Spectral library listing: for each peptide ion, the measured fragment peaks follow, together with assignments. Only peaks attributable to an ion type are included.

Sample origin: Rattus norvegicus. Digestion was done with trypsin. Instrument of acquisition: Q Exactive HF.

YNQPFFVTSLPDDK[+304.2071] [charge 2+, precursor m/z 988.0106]
120.081	63	Imm-F
136.076	105	Imm-Y
217.133	64	PF-CO internal
243.109	37	NQ internal
245.128	134	PF internal
278.113	101	b2
305.214	33	tag ion
373.187	21	QPF internal
389.146	39	b3-NH3
392.197	191	PFF internal
406.172	69	b3
451.320	178	y1
491.265	67	PFFV internal
503.228	36	b4
566.347	142	y2
592.313	29	PFFVT internal
681.374	32	y3
778.426	999	y4
797.361	24	b6
891.510	135	y5
896.430	21	b7
978.542	159	y6
1061.580	24	y7-H2O
1079.590	305	y7
1178.660	120	y8
1325.728	51	y9
1569.849	40	y11
1679.896	43	y12-H2O
Reliability: 99%

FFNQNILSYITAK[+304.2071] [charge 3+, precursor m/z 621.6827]
120.081	378	Imm-F
136.076	710	Imm-Y
243.109	74	NQ internal
267.149	117	a2
305.214	142	tag ion
357.152	56	NQN internal
451.320	999	y1
522.357	424	y2
623.405	657	y3
651.288	132	b5
736.489	82	y4
747.347	89	b6-NH3
764.373	149	b6
Reliability: 99%